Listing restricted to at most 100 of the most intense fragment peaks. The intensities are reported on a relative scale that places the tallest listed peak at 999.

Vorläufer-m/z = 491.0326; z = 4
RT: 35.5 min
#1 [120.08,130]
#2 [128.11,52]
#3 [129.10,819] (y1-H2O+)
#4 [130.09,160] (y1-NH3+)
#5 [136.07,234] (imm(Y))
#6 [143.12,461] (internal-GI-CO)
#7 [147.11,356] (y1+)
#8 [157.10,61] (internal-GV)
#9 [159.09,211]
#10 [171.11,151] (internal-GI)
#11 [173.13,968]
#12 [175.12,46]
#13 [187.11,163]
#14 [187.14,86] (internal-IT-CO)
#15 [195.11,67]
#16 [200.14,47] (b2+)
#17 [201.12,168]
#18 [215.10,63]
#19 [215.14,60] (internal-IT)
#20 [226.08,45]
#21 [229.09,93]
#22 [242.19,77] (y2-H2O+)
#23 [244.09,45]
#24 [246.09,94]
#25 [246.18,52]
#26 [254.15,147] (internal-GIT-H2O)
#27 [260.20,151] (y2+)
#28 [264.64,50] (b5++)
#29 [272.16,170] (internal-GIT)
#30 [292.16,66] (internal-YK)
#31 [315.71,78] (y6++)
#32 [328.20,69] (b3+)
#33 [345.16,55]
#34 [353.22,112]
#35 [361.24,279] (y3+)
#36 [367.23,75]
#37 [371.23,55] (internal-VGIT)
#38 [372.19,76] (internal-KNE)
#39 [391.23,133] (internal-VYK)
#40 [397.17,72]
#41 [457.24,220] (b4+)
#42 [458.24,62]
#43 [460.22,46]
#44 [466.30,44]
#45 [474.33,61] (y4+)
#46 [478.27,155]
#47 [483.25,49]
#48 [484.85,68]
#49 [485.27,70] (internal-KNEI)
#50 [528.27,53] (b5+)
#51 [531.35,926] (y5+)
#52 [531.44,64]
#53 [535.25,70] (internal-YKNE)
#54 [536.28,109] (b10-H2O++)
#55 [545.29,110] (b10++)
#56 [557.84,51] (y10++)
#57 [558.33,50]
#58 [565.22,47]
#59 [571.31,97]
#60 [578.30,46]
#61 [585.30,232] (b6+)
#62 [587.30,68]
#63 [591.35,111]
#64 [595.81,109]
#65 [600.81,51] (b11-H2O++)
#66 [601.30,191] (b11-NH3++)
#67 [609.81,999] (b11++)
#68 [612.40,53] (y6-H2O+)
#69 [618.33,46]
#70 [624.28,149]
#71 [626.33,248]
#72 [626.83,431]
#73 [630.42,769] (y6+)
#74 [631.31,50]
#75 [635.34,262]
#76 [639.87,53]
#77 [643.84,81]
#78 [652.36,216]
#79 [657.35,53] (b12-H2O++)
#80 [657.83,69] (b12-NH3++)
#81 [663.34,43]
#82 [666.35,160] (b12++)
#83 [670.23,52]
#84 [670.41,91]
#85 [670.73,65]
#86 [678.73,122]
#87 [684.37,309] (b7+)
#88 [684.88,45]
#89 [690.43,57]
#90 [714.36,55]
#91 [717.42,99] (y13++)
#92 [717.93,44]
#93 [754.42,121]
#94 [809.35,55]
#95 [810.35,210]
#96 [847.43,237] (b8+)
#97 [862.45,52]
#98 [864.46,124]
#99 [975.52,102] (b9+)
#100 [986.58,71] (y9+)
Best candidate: KAQEAGVYKNEIVGITIK
Posterior probability: 99%
Mods: none | Calculated mass: 1960.0993 Da | Mass error: +1.0 ppm | Share of listed intensity explained: 59% | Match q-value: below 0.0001 | Protein match: 3-ketoacyl-CoA thiolase, mitochondrial (acaa-2, O45552) | Residues: 191-208 | Observed mass: 1960.101 Da | Order not shown by the fragments: K1-A2

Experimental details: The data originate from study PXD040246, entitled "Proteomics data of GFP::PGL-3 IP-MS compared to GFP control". Biological source: Caenorhabditis elegans. The sample: material: embryos; treatment: heat stress (26 °C); extract: GFP-Trap immunoprecipitation. Protease: trypsin. The instrument in this experiment was Orbitrap Exploris 480; ions were fragmented by HCD.